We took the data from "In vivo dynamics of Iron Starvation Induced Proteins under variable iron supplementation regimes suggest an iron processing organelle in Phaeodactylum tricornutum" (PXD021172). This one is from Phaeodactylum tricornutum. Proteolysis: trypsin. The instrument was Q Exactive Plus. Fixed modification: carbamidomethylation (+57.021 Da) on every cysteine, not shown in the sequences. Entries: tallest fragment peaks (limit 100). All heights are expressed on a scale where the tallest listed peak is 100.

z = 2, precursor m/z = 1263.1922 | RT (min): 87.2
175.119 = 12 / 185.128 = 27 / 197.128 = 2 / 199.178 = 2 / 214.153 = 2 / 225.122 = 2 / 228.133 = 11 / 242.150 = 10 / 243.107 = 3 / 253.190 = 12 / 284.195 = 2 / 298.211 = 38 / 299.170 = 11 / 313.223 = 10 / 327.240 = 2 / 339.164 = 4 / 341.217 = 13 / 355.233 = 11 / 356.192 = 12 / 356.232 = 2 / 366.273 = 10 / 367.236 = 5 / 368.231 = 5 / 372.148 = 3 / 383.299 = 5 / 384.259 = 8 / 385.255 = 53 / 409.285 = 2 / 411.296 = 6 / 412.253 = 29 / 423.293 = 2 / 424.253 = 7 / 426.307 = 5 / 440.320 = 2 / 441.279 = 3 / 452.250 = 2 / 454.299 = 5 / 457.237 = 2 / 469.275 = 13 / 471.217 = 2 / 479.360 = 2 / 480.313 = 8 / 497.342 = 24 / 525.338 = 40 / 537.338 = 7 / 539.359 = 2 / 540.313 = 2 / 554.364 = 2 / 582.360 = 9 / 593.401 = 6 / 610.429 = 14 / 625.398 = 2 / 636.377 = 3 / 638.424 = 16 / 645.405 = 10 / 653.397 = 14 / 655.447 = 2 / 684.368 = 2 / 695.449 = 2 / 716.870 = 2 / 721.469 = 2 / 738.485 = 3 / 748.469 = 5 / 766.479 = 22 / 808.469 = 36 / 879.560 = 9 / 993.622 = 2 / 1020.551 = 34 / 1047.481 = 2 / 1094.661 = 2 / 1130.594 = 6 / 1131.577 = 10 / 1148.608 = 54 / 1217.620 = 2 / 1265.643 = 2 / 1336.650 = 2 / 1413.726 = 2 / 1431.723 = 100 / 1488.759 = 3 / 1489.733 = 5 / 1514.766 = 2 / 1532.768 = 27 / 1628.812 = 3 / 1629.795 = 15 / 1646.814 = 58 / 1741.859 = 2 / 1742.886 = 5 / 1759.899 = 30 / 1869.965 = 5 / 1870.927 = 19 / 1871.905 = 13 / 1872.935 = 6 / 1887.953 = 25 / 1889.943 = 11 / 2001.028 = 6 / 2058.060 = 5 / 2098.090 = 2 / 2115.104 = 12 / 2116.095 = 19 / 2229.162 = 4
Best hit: IALLGGIQINTPADQPDYFLPLR (prob. 99%)
Calculated monoisotopic mass: 2524.3690 Da
Explained intensity: 77%
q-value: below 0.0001
Order not fixed by the main ion series: I1-A2, P12-D14, P16-D17, F19-L20, P21-L22
Fragment ions: 175.12 (y1); 185.13 (b2); 214.15 (internal-IQ-CO); 228.13 (internal-IN); 242.15 (internal-IQ); 284.20 (internal-LLG); 298.21 (b3); 299.17 (internal-GIQ); 341.22 (internal-LLGG); 355.23 (internal-IQI); 356.19 (internal-QIN); 368.23 (y3-NH3); 383.30 (a4); 385.26 (y3); 411.30 (b4); 412.25 (internal-GIQI); 457.24 (internal-QINT); 469.28 (internal-IQIN); 497.34 (a6); 525.34 (b6); 610.43 (a7); 638.42 (b7); 645.41 (y5); 738.49 (a8); 748.47 (b8-H2O); 766.48 (b8); 808.47 (y6); 879.56 (b9); 1020.55 (y8); 1094.66 (b11); 1130.59 (y9-H2O); 1131.58 (y9-NH3); 1148.61 (y9); 1413.73 (y12-H2O); 1431.72 (y12); 1514.77 (y13-H2O); 1532.77 (y13); 1628.81 (y14-H2O); 1629.80 (y14-NH3); 1646.81 (y14); 1742.89 (y15-NH3); 1759.90 (y15); 1870.93 (y16-NH3); 1887.95 (y16); 2001.03 (y17); 2058.06 (y18)